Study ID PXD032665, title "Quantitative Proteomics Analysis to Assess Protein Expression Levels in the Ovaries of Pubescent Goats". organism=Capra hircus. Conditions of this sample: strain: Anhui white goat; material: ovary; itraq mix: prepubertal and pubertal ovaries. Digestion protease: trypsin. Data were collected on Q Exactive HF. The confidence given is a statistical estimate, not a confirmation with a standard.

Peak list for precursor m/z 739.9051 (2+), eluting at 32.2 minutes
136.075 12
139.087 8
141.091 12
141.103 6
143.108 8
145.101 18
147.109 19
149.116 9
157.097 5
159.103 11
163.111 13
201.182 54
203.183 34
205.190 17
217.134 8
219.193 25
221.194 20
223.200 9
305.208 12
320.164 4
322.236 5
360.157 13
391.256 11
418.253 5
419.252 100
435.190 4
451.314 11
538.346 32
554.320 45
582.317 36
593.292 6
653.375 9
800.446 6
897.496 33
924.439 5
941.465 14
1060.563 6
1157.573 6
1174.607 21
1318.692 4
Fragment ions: immonium Y at 136.075; internal-PFD at 360.157; a1 at 391.256; b1 at 419.252; y1 at 451.314; y2 at 538.346; a2 at 554.320; b2 at 582.317; y3 at 653.375; y4 at 800.446; y5 at 897.496; b5-NH3 at 924.439; b5 at 941.465; y6 at 1060.563
Assignment: [+304.2054]-NYPFDSK[+304.2054]
Probability correct: 99%
Lower-ranked matches: n/a
Modified residues: an iTRAQ 8-plex tag on the N-terminus and an iTRAQ 8-plex tag on K7
Calculated monoisotopic mass: 1477.8027 Da
Precursor error: -4.7 ppm
Intensity explained: 49%
Stretches of unproven order: none